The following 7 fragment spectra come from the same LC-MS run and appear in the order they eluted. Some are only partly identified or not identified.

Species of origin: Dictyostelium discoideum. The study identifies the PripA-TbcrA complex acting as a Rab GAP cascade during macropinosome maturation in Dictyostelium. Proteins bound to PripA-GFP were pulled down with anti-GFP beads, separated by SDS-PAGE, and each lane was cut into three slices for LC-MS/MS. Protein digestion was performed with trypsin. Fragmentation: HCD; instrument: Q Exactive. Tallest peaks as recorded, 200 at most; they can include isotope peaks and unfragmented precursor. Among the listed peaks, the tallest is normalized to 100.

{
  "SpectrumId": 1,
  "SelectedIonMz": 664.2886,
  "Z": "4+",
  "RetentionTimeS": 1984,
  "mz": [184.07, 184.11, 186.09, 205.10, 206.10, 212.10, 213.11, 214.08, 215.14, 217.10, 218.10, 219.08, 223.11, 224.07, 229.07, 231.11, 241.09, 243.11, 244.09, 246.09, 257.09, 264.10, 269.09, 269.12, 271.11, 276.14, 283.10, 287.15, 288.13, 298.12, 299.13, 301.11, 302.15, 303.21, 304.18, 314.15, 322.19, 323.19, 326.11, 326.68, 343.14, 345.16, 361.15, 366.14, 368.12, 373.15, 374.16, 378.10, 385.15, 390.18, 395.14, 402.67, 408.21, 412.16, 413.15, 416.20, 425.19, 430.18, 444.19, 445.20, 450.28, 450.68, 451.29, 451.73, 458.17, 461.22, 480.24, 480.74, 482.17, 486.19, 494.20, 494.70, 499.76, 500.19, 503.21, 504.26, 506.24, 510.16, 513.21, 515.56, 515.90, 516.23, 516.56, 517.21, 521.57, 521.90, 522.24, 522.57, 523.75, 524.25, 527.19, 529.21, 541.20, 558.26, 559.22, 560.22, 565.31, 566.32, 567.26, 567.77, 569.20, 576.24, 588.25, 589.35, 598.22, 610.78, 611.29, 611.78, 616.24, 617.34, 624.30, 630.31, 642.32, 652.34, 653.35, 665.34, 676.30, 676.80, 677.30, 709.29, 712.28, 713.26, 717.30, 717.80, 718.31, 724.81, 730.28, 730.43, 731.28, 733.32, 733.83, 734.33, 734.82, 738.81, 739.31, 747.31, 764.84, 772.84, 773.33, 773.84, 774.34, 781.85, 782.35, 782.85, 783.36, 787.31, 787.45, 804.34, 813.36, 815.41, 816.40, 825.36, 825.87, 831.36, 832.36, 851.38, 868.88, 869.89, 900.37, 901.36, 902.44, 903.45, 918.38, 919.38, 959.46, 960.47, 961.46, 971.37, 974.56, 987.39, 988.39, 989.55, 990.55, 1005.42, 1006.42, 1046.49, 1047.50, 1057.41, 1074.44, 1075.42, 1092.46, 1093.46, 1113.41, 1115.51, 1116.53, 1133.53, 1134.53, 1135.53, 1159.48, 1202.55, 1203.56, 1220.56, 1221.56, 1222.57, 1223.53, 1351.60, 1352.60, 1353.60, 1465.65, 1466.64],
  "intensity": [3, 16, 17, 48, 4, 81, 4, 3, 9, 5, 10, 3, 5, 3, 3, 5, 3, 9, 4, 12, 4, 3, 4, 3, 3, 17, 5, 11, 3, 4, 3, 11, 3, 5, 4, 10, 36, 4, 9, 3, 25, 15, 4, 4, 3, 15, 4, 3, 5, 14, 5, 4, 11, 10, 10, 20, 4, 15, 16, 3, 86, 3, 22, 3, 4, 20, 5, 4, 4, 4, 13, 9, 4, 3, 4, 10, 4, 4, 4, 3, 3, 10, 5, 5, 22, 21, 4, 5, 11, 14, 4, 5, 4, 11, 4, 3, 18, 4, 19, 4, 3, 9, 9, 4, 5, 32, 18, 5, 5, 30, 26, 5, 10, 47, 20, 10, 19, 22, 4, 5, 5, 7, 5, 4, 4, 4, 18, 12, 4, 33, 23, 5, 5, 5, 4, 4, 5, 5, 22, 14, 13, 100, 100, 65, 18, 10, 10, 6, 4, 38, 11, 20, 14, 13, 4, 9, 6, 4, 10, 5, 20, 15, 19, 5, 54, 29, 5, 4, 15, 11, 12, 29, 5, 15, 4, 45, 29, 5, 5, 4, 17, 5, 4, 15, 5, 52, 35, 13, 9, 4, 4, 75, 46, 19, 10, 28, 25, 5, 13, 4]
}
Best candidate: FGANAN(deam)GNGNSSPNMSSSGSYSDFRK
Confidence in the match: 0.90
Could also be: FGANANGN(deam)GNSSPNMSSSGSYSDFRK [0.05]
The peaks do not settle the modification site.
Formula: C108H160N34O43S; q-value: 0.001
Assigned peaks for the first candidate: 184.11 PN-CO internal, 186.09 AN internal, 205.10 b2, 206.10 b2 isotope, 212.10 PN internal, 213.11 PN internal isotope, 218.10 NM-CO internal, 219.08 MS internal, 243.11 GAN internal, 244.09 AN(deam)G internal, 246.09 NM internal, 276.14 b3, 299.13 SPN internal, 301.11 NAN(deam) internal, 303.21 y2, 304.18 FR internal, 314.15 GANA internal, 326.68 y5^2, 343.14 PNM internal, 373.15 b4-NH3, 374.16 b4-NH3 isotope, 390.18 b4, 408.21 y6^2, 430.18 SPNM internal, 444.19 b5-NH3, 450.28 y3, 451.29 y3 isotope, 451.73 y7^2, 461.22 b5, 480.24 y8^2, 480.74 y8^2 isotope, 506.24 SDFR internal, 517.21 PNMSS internal, 521.57 y14^3, 521.90 y14^3 isotope, 523.75 y9^2, 524.25 y9^2 isotope, 558.26 y10-H2O^2, 559.22 b6-NH3, 565.31 y4, 566.32 y4 isotope, 567.26 y10^2, 567.77 y10^2 isotope, 576.24 b6, 610.78 y11^2, 611.29 y11^2 isotope, 616.24 b7-NH3, 652.34 y5, 653.35 y5 isotope, 676.30 y12^2, 676.80 y12^2 isotope, 677.30 y12^2 2nd isotope, 724.81 y13-NH3^2, 730.28 b8-NH3, 731.28 b8-NH3 isotope, 733.32 y13^2, 733.83 y13^2 isotope, 734.33 y13^2 2nd isotope, 747.31 b8, 772.84 y14-H2O^2, 773.33 y14-NH3^2, 773.84 y14-NH3^2 isotope, 774.34 y14-NH3^2 2nd isotope, 781.85 y14^2, 782.35 y14^2 isotope, 782.85 y14^2 2nd isotope, 783.36 y14^2 3rd isotope, 787.31 b9-NH3, 804.34 b9, 815.41 y6, 825.36 y15^2, 825.87 y15^2 isotope, 868.88 y16^2, 900.37 b10-H2O, 901.36 b10-NH3, 902.44 y7, 903.45 y7 isotope, 918.38 b10, 919.38 b10 isotope, 959.46 y8, 960.47 y8 isotope, 961.46 y8 2nd isotope, 987.39 b11-H2O, 988.39 b11-NH3, 1046.49 y9, 1047.50 y9 isotope, 1074.44 b12-H2O, 1075.42 b12-NH3, 1115.51 y10-H2O, 1116.53 y10-H2O isotope, 1133.53 y10, 1134.53 y10 isotope, 1135.53 y10 2nd isotope, 1202.55 y11-H2O, 1203.56 y11-H2O isotope, 1220.56 y11, 1221.56 y11 isotope, 1222.57 y11 2nd isotope, 1351.60 y12, 1352.60 y12 isotope, 1353.60 y12 2nd isotope, 1465.65 y13, 1466.64 y13 isotope

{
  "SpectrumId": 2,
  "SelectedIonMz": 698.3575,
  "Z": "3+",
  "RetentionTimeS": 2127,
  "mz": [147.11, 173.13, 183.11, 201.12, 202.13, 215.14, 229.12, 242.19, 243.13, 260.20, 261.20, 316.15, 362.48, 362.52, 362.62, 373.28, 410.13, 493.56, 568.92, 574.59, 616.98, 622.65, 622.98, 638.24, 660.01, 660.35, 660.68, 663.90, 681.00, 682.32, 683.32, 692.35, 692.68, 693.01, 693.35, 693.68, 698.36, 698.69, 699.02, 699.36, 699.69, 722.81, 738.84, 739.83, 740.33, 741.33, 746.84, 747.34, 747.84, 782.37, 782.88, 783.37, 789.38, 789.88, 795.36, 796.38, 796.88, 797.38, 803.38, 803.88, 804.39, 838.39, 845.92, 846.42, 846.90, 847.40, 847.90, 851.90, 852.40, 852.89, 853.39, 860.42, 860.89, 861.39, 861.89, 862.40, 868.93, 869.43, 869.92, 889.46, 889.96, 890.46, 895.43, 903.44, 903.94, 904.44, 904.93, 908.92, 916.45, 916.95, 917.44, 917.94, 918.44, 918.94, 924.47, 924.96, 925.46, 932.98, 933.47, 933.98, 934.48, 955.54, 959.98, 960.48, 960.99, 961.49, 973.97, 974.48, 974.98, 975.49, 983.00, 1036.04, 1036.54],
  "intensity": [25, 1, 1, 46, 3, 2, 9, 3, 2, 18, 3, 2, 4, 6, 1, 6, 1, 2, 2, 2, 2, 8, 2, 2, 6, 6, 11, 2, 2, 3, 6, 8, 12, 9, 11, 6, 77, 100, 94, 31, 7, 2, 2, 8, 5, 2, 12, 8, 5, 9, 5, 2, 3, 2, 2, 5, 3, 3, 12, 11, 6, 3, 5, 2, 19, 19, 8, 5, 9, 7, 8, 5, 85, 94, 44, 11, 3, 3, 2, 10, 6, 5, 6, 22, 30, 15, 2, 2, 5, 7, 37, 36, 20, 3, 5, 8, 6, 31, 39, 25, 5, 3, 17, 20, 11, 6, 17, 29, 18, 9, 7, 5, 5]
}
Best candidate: DLSGNEESKRPENLEILK with a sodium ion in place of a proton (+21.982 Da) (unlocalised)
Confidence in the match: 0.90
Assigned peaks: 147.11 y1, 201.12 a2, 202.13 a2 isotope, 215.14 LE-CO internal, 229.12 b2, 242.19 y2-H2O, 243.13 LE internal, 260.20 y2, 261.20 y2 isotope, 316.15 b3, 373.28 y3, 410.13 SGNE(na) internal, 638.24 b6, 660.01 y17^3, 660.35 y17^3 isotope, 660.68 y17^3 2nd isotope, 663.90 y11^2, 692.35 precursor-H2O^3, 692.68 precursor-NH3^3, 693.01 precursor-NH3^3 isotope, 693.35 precursor-NH3^3 2nd isotope, 693.68 precursor-NH3^3 3rd isotope, 698.36 precursor^3, 698.69 precursor^3 isotope, 699.02 precursor^3 2nd isotope, 699.36 precursor^3 3rd isotope, 739.83 b13^2, 740.33 b13^2 isotope, 796.38 b14^2, 796.88 b14^2 isotope, 797.38 b14^2 2nd isotope, 860.89 b15^2, 861.39 b15^2 isotope, 861.89 b15^2 2nd isotope, 862.40 b15^2 3rd isotope, 889.46 y15^2, 889.96 y15^2 isotope, 890.46 y15^2 2nd isotope, 908.92 b16-NH3^2, 917.44 b16^2, 917.94 b16^2 isotope, 918.44 b16^2 2nd isotope, 918.94 b16^2 3rd isotope, 924.47 y16-NH3^2, 932.98 y16^2, 933.47 y16^2 isotope, 933.98 y16^2 2nd isotope, 934.48 y16^2 3rd isotope, 973.97 b17^2, 974.48 b17^2 isotope, 974.98 b17^2 2nd isotope, 975.49 b17^2 3rd isotope

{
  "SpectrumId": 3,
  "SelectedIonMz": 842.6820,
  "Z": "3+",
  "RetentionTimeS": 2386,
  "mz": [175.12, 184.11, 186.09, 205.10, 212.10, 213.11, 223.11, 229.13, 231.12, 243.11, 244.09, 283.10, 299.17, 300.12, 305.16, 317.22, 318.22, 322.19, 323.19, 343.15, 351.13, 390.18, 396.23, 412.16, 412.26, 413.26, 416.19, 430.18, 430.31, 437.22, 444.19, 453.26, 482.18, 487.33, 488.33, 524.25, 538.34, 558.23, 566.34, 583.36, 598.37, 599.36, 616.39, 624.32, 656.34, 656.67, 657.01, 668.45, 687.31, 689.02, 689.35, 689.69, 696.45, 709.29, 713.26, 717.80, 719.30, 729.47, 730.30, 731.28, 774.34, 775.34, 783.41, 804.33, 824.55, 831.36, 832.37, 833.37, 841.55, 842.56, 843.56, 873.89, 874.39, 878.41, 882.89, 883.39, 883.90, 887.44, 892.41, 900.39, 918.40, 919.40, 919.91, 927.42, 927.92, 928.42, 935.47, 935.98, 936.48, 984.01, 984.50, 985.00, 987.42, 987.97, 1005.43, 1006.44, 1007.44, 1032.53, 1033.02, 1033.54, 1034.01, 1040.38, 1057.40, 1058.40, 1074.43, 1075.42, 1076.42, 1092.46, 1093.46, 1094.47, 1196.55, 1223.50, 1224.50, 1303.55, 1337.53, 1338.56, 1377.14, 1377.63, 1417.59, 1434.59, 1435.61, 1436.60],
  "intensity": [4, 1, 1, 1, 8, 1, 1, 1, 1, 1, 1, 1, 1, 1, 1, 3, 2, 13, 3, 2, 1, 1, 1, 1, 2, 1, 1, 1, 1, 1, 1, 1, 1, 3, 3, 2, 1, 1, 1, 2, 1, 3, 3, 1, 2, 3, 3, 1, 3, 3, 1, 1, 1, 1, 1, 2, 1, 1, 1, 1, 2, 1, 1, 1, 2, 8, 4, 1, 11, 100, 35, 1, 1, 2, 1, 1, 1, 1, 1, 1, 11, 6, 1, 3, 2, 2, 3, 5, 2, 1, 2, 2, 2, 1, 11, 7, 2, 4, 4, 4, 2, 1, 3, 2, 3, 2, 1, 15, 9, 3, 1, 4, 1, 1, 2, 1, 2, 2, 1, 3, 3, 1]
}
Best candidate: FGANAN(deam)GNGNSSPNMSSSGSYSDFR
Confidence in the match: 0.50
Could also be: FGANANGN(deam)GNSSPNMSSSGSYSDFR [0.45]
The peaks do not settle the modification site.
Assigned peaks for the first candidate: 175.12 y1, 184.11 PN-CO internal, 186.09 AN internal, 205.10 b2, 212.10 PN internal, 213.11 PN internal isotope, 243.11 GAN internal, 244.09 AN(deam)G internal, 305.16 y2-NH3, 322.19 y2, 323.19 y2 isotope, 343.15 PNM internal, 390.18 b4, 416.19 y7^2, 430.18 SPNM internal, 437.22 y3, 444.19 b5-NH3, 524.25 y4, 558.23 b6-H2O, 687.31 y5, 709.29 y13-NH3^2, 717.80 y13^2, 774.34 y6, 775.34 y6 isotope, 804.33 b9, 831.36 y7, 832.37 y7 isotope, 833.37 y7 2nd isotope, 900.39 y8-H2O, 918.40 y8, 919.40 y8 isotope, 987.42 y9-H2O, 1005.43 y9, 1006.44 y9 isotope, 1007.44 y9 2nd isotope, 1074.43 b12-H2O, 1075.42 b12-NH3, 1076.42 b12-NH3 isotope, 1092.46 y10, 1093.46 y10 isotope, 1094.47 y10 2nd isotope, 1223.50 y11, 1224.50 y11 isotope, 1303.55 b14, 1337.53 y12, 1417.59 y13-NH3, 1434.59 b15, 1435.61 b15 isotope, 1436.60 b15 2nd isotope

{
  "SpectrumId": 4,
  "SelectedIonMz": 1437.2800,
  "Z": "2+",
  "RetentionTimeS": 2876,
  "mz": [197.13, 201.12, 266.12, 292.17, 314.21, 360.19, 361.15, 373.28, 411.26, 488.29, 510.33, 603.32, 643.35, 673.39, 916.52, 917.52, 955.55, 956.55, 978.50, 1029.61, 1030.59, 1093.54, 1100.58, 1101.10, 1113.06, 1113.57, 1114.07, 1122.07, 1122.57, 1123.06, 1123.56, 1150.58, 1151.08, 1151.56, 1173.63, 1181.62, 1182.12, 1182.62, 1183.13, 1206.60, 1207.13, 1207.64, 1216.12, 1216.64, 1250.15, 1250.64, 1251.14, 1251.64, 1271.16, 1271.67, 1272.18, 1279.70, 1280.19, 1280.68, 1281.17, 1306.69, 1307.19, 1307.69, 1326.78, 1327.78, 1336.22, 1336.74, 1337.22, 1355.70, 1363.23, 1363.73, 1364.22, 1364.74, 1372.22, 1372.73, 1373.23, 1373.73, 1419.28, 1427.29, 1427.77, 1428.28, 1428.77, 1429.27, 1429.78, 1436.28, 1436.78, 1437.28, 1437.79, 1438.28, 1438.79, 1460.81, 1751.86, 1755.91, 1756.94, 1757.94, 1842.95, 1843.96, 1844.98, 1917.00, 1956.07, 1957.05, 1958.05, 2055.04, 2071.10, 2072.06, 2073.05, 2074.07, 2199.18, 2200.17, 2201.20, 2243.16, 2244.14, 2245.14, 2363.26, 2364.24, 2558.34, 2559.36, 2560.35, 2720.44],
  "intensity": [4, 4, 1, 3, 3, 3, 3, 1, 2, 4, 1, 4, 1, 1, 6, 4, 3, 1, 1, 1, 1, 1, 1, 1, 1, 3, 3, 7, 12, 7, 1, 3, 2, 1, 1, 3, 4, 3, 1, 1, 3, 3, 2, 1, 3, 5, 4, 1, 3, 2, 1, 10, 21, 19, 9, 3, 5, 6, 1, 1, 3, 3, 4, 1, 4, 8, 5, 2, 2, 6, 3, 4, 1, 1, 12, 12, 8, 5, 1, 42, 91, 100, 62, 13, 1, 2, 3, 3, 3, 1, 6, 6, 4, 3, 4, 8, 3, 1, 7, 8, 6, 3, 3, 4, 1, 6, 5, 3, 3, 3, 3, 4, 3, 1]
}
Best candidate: SLLPVYKDLSGNEESKRPENLEILK as its M+2 isotope
Confidence in the match: 0.99
Formula: C127H211N33O42; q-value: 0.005
Assigned peaks: 201.12 b2, 314.21 b3, 360.19 PVY internal, 373.28 y3, 411.26 b4, 488.29 PVYK internal, 510.33 b5, 603.32 PVYKD internal, 673.39 b6, 916.52 b8, 917.52 b8 isotope, 955.55 y8, 956.55 y8 isotope, 1029.61 b9, 1173.63 b11, 1181.62 y20^2, 1182.12 y20^2 isotope, 1182.62 y20^2 2nd isotope, 1183.13 y20^2 3rd isotope, 1250.15 b22^2, 1271.16 y22-NH3^2, 1271.67 y22-NH3^2 isotope, 1272.18 y22-NH3^2 2nd isotope, 1279.70 y22^2, 1306.69 b23^2, 1307.19 b23^2 isotope, 1307.69 b23^2 2nd isotope, 1326.78 y11, 1327.78 y11 isotope, 1336.22 y23^2, 1363.23 b24^2, 1363.73 b24^2 isotope, 1364.22 b24^2 2nd isotope, 1427.29 precursor-H2O^2, 1427.77 precursor-NH3^2, 1428.28 precursor-NH3^2 isotope, 1428.77 precursor-NH3^2 2nd isotope, 1429.27 precursor-NH3^2 3rd isotope, 1436.28 precursor^2, 1436.78 precursor^2 isotope, 1437.28 precursor^2 2nd isotope, 1437.79 precursor^2 3rd isotope, 1755.91 y15, 1842.95 y16, 1843.96 y16 isotope, 1844.98 y16 2nd isotope, 1917.00 b17, 1956.07 y17, 2071.10 y18, 2199.18 y19, 2200.17 y19 isotope, 2558.34 y22, 2559.36 y22 isotope, 2560.35 y22 2nd isotope

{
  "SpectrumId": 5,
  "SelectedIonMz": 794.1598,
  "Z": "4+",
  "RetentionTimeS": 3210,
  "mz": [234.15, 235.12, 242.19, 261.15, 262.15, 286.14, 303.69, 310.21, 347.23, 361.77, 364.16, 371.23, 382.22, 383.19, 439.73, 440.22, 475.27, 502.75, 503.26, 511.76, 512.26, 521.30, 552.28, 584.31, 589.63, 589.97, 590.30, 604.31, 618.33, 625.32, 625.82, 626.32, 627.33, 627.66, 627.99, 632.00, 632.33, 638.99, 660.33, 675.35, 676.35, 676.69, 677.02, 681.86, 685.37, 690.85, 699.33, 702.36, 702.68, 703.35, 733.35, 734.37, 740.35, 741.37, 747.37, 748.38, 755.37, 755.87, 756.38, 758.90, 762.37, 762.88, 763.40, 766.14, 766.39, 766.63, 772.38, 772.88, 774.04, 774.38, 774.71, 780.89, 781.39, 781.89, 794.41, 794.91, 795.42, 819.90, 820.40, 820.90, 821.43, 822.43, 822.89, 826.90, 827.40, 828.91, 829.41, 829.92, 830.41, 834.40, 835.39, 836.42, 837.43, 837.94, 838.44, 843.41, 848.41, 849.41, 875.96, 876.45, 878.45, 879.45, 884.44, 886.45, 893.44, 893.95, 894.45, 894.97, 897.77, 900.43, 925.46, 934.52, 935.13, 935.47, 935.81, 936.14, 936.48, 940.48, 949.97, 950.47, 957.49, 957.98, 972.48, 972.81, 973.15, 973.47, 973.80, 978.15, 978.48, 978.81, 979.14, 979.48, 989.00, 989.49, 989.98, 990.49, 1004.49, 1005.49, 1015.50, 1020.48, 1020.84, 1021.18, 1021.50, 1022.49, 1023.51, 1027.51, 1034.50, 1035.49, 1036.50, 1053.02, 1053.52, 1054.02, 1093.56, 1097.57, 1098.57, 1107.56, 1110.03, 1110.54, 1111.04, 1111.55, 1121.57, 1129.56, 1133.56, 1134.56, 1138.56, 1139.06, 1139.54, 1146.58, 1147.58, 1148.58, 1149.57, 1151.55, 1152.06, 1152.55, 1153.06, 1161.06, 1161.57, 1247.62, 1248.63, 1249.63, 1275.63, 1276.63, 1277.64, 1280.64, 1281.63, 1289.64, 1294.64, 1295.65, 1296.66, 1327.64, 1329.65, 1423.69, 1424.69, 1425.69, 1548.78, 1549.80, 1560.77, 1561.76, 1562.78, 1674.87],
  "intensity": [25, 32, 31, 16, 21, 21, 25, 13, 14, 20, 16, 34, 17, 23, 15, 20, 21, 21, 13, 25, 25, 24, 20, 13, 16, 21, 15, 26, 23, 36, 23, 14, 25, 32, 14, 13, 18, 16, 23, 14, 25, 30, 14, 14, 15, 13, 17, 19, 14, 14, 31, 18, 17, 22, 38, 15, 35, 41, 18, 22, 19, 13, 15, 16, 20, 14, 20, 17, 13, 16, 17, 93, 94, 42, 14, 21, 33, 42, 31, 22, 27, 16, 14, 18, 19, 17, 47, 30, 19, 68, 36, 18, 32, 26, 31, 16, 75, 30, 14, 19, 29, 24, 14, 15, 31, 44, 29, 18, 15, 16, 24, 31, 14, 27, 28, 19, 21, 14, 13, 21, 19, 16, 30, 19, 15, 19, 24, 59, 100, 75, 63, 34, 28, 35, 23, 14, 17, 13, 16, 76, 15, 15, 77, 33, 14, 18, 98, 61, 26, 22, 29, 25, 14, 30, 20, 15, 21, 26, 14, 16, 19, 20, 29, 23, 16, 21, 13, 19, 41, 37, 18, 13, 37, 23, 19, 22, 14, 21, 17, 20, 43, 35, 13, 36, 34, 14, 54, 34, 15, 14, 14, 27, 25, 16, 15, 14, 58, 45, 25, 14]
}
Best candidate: IKELESSRPVETFPHEFLWTE(me)EVNSR
Confidence in the match: 0.45
Could also be: IKELESSRPVETFPHEFLWTEE(me)VNSR [0.40]; IKELESSRPVETFPHE(me)FLWTEEVNSR [0.05]
The peaks do not settle the modification site.
Assigned peaks for the first candidate: 234.15 b4-NH3^2, 242.19 b2, 262.15 y2, 364.16 PHE internal, 371.23 b3, 475.27 y4, 584.31 b15^3, 604.31 y5, 627.33 b16^3, 676.35 b17^3, 676.69 b17^3 isotope, 677.02 b17^3 2nd isotope, 685.37 b12^2, 747.37 y6, 748.38 y6 isotope, 758.90 b13^2, 772.38 y12-NH3^2, 772.88 y12-NH3^2 isotope, 780.89 y12^2, 781.39 y12^2 isotope, 781.89 y12^2 2nd isotope, 829.41 y13^2, 829.92 y13^2 isotope, 830.41 y13^2 2nd isotope, 848.41 y7, 849.41 y7 isotope, 875.96 b15^2, 893.95 y14-H2O^2, 894.45 y14-H2O^2 isotope, 900.43 b22^3, 935.13 y23^3, 940.48 b16^2, 978.15 y24^3, 978.48 y24^3 isotope, 978.81 y24^3 2nd isotope, 979.14 y24^3 3rd isotope, 1020.84 y25^3, 1021.18 y25^3 isotope, 1034.50 y8, 1035.49 y8 isotope, 1036.50 y8 2nd isotope, 1129.56 y9-H2O, 1147.58 y9, 1148.58 y9 isotope, 1294.64 y10, 1295.65 y10 isotope, 1296.66 y10 2nd isotope, 1423.69 y11, 1424.69 y11 isotope, 1425.69 y11 2nd isotope, 1560.77 y12, 1561.76 y12 isotope, 1562.78 y12 2nd isotope

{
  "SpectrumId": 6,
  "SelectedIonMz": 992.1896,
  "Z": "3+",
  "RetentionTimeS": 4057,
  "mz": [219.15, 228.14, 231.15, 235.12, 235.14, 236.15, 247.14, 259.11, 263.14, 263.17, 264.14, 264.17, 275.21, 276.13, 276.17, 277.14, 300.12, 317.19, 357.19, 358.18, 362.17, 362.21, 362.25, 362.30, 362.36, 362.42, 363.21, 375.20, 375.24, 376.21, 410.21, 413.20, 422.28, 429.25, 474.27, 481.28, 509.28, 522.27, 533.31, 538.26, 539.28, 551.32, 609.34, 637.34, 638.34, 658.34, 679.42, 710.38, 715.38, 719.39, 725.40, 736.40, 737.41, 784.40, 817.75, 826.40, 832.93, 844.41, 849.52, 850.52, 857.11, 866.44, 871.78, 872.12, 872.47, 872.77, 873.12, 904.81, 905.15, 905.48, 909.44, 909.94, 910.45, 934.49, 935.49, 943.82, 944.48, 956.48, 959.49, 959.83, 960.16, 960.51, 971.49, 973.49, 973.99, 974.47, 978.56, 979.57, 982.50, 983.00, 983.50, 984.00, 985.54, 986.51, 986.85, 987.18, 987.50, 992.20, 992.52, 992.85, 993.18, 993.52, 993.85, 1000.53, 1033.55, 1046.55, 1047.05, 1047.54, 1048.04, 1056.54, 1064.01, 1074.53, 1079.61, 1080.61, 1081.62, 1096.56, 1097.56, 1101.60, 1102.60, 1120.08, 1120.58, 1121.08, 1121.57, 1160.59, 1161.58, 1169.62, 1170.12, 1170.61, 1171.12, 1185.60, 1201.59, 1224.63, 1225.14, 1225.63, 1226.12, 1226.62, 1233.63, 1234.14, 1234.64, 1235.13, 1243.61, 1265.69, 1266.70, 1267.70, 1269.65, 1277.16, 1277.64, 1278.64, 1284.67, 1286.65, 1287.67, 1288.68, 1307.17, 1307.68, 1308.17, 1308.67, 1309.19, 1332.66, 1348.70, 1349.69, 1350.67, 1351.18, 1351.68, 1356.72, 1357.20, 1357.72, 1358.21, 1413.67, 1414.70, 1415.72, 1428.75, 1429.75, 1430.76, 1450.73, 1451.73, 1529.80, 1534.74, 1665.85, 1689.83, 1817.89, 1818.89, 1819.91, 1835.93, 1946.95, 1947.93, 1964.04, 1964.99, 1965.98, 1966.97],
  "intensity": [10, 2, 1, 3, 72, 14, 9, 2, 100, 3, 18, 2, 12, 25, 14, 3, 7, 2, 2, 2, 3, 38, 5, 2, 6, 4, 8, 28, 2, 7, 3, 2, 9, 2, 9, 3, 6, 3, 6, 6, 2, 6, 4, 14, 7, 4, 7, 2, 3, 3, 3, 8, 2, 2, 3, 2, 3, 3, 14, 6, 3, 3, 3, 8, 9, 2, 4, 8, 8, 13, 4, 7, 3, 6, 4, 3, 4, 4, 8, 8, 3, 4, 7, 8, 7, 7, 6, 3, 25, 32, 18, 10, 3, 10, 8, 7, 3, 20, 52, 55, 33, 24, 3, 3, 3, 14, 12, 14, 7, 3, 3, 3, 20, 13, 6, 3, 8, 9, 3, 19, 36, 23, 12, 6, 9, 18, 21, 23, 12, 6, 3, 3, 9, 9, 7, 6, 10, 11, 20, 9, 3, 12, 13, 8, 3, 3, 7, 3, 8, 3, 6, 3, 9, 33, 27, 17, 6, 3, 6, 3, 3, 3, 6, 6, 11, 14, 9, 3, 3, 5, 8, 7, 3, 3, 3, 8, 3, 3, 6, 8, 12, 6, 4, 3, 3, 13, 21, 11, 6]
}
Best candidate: VYVFQVFKPSDLTYWTEGLKEFKK + a sodium ion in place of a proton (+21.982 Da) (site open)
Confidence in the match: 0.90
Assigned peaks: 219.15 VF-CO internal, 228.14 QV internal, 235.14 a2, 236.15 a2 isotope, 247.14 VF internal, 263.14 b2, 264.14 b2 isotope, 275.21 y2, 276.13 FQ internal, 276.17 FK internal, 277.14 FQ internal isotope, 362.21 b3, 375.20 VFQ internal, 376.21 VFQ internal isotope, 410.21 YVF internal, 422.28 y3, 474.27 VFQV internal, 481.28 a4, 509.28 b4, 522.27 FQVF internal, 533.31 y4-H2O, 538.26 YVFQ internal, 551.32 y4, 609.34 a5, 637.34 b5, 638.34 b5 isotope, 679.42 y5, 719.39 b6-NH3, 736.40 b6, 737.41 b6 isotope, 849.52 y7, 850.52 y7 isotope, 866.44 b7-NH3, 904.81 y22^3, 905.15 y22^3 isotope, 905.48 y22^3 2nd isotope, 973.49 y16-H2O^2, 973.99 y16-H2O^2 isotope, 978.56 y8, 979.57 y8 isotope, 982.50 y16^2, 983.00 y16^2 isotope, 983.50 y16^2 2nd isotope, 984.00 y16^2 3rd isotope, 986.51 precursor-NH3^3, 986.85 precursor-NH3^3 isotope, 987.18 precursor-NH3^3 2nd isotope, 987.50 precursor-NH3^3 3rd isotope, 1046.55 y17^2, 1047.05 y17^2 isotope, 1047.54 y17^2 2nd isotope, 1079.61 y9, 1080.61 y9 isotope, 1081.62 y9 2nd isotope, 1120.08 y18^2, 1120.58 y18^2 isotope, 1121.08 y18^2 2nd isotope, 1160.59 y19-H2O^2, 1169.62 y19^2, 1170.12 y19^2 isotope, 1224.63 y20-H2O^2, 1225.14 y20-NH3^2, 1225.63 y20-NH3^2 isotope, 1226.12 y20-NH3^2 2nd isotope, 1226.62 y20-NH3^2 3rd isotope, 1233.63 y20^2, 1234.14 y20^2 isotope, 1234.64 y20^2 2nd isotope, 1235.13 y20^2 3rd isotope, 1265.69 y10, 1266.70 y10 isotope, 1267.70 y10 2nd isotope, 1277.16 b21^2, 1307.17 y21^2, 1332.66 b11, 1350.67 b22^2, 1351.18 b22^2 isotope, 1351.68 b22^2 2nd isotope, 1356.72 y22^2, 1428.75 y11, 1429.75 y11 isotope, 1430.76 y11 2nd isotope, 1529.80 y12, 1946.95 y16-NH3

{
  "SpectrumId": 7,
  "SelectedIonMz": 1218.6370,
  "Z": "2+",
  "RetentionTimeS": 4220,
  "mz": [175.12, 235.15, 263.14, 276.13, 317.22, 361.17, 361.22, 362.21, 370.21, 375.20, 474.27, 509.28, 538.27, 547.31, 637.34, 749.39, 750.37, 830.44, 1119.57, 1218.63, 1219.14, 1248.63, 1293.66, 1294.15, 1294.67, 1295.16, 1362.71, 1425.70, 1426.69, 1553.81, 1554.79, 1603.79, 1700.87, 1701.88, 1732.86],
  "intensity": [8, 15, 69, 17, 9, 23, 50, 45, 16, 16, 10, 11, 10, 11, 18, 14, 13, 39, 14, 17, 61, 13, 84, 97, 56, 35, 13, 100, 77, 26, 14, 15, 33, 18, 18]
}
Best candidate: VYVFQVFKPSDLTYW(ox)TEGLK
Confidence in the match: 0.75
Assigned peaks: 235.15 a2, 263.14 b2, 276.13 FQ internal, 317.22 y3, 362.21 b3, 375.20 VFQ internal, 474.27 VFQV internal, 509.28 b4, 538.27 YVFQ internal, 547.31 y5, 637.34 b5, 749.39 y6, 1218.63 precursor^2, 1293.66 b11-NH3, 1294.67 b11-NH3 isotope, 1425.70 y12, 1553.81 y13, 1700.87 y14, 1701.88 y14 isotope